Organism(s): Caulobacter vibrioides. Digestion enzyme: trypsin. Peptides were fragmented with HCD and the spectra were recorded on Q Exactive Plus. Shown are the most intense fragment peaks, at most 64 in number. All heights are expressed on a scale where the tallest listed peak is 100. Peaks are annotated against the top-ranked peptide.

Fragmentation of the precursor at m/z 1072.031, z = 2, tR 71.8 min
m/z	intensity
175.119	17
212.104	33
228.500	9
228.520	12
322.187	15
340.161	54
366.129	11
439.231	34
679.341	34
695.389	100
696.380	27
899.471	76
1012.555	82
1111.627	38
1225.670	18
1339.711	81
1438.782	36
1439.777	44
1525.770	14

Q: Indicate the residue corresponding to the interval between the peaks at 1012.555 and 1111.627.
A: With a residue mass of 99.068, valine (V) matches the gap of 99.072.

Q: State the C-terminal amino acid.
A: R, arginine.

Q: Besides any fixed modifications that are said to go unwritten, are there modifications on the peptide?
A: No, none to report.

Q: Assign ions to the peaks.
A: 175.119: y1 +R | 322.187: y2 +F | 695.389: y5 +PYI | 899.471: y7 +GF | 1012.555: y8 +L | 1111.627: y9 +V | 1225.670: y10 +N | 1339.711: y11 +N | 1438.782: y12 +V | 366.129: b3 +SDY | 212.104: PN internal | 340.161: PNQ internal | 439.231: PNQV internal | 1439.777: y12 iso1

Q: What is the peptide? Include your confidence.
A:
  SDYPNQVNNVLGFPYIFR, 99%